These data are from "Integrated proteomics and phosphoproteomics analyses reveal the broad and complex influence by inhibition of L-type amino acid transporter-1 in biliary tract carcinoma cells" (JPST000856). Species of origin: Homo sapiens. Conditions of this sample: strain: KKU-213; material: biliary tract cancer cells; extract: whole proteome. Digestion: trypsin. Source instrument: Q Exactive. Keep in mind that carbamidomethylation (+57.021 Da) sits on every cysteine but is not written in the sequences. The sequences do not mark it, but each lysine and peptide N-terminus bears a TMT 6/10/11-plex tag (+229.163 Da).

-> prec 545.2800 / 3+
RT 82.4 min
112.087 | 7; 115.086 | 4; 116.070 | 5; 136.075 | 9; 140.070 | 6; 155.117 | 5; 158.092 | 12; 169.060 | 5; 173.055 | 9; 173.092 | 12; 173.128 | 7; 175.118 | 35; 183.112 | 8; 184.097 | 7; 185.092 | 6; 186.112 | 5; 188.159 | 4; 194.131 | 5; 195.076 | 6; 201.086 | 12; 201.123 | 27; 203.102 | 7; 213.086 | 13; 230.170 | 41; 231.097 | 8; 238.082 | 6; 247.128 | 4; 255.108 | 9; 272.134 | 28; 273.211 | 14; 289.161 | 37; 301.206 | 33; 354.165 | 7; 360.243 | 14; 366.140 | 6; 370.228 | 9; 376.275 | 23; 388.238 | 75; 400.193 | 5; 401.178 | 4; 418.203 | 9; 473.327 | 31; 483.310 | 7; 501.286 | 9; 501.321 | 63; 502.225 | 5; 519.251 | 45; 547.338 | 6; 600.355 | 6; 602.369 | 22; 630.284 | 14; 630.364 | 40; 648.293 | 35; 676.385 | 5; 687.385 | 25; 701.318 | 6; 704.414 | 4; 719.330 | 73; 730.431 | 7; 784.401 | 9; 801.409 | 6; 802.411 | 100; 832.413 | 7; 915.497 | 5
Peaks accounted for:
112.09 → Imm-R-17
158.09 → y1-17
173.06 → int(GN(deam))
173.09 → int(AE-28)
173.13 → int(SL-28)
175.12 → y1
183.11 → int(SL-18)
201.09 → int(AE)
201.12 → int(SL)
203.10 → int(ET-28)
213.09 → int(ET-18)
230.17 → intact tag
231.10 → int(ET)
272.13 → y2-17
273.21 → a1
289.16 → y2
301.21 → b1
360.24 → a2
370.23 → b2-18
388.24 → b2
400.19 → y3-18
401.18 → y3-17
418.20 → y3
473.33 → a3
483.31 → b3-18
501.32 → b3
502.23 → y4-17
519.25 → y4
602.37 → a4
630.28 → y5-18
630.36 → b4
648.29 → y5
687.39 → b5
701.32 → y6-18
719.33 → y6
784.40 → b6-18
802.41 → b6
832.41 → y7
915.50 → b7
Top hit: ASLEGN(deam)LAETENR (prob. 99%)
Chemical formula: C64[13C]4H113N18[15N]O27 | Monoisotopic mass: 1632.8158 Da | Cleavages seen: 12 of 12 | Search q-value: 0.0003 | Source protein: Keratin, type I cytoskeletal 17 (KRT17, Q04695) | Residues: 322-334 | Taxon: Homo sapiens | Neutral mass: 1632.818 Da